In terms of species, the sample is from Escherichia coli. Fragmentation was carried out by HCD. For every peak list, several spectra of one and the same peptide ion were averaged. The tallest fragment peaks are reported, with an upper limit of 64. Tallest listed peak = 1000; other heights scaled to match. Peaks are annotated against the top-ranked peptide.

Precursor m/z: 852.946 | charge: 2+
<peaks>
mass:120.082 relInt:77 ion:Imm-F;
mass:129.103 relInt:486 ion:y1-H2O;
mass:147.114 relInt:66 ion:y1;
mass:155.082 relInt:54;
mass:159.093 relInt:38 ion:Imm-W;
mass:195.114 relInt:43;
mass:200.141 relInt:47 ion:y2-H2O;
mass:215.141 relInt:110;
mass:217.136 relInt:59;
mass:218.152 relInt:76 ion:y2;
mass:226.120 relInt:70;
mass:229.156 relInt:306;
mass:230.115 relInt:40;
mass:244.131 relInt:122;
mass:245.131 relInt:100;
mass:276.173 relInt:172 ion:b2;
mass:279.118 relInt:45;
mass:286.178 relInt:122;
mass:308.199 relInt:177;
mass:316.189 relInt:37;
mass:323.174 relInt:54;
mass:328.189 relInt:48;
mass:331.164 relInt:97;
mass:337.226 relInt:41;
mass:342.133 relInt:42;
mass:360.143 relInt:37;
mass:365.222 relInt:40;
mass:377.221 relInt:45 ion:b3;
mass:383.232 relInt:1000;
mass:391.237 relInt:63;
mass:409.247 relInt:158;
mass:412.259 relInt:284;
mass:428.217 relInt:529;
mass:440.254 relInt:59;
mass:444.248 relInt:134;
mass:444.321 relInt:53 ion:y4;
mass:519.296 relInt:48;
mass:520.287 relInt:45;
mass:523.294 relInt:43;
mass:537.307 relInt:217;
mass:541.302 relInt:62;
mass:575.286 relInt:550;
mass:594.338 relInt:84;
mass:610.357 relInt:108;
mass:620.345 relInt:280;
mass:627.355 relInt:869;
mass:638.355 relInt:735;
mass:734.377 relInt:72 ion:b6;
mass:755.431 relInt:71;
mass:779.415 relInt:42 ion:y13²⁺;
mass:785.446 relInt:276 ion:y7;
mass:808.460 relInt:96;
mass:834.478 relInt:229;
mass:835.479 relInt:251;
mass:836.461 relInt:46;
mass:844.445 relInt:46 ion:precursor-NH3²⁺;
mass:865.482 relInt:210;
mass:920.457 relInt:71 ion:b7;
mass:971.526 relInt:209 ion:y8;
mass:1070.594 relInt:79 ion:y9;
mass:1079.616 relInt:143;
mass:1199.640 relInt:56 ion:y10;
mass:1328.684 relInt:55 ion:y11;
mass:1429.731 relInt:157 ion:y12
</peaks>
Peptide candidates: {"FKTEEVWPEDLLAK": "99%"}
Modified residues: none
Elemental formula: C80H121N17O24
Calculated monoisotopic mass: 1703.8770 Da
Share of listed intensity explained: 21%
Species: Escherichia coli
Residues whose order the peaks leave open: P8-D10